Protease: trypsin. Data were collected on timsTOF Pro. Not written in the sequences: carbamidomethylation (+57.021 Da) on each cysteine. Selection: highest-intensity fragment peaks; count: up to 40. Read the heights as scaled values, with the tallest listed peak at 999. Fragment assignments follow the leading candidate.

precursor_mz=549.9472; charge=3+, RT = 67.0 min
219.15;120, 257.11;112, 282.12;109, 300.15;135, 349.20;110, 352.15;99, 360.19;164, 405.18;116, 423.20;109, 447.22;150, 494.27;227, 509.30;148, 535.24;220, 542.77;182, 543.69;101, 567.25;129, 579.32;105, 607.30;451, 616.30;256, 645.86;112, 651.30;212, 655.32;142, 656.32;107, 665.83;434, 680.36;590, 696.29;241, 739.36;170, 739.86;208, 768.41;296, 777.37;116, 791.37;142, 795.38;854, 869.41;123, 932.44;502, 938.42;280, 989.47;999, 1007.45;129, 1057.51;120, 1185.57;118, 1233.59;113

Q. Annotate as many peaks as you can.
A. 494.27 is y4, 680.36 is y6 +VS, 795.38 is y7 +D, 932.44 is y8 +H, 989.47 is y9 +G, 616.30 is y11 2+ +EI, 665.83 is y12 2+ +V, 739.36 is y13 2+ +F, 777.37 is y7-H2O, 542.77 is y10-H2O 2+, 607.30 is y11-H2O 2+, 423.20 is IGHD internal, 447.22 is AFVE internal, 739.86 is y13 2+ 13C

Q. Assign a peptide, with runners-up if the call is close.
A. VAFVEIGHDVSAEFK (prob. 0.99)

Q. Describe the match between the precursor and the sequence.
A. The calculated m/z comes out at 549.9508, for an error of -6.5 ppm.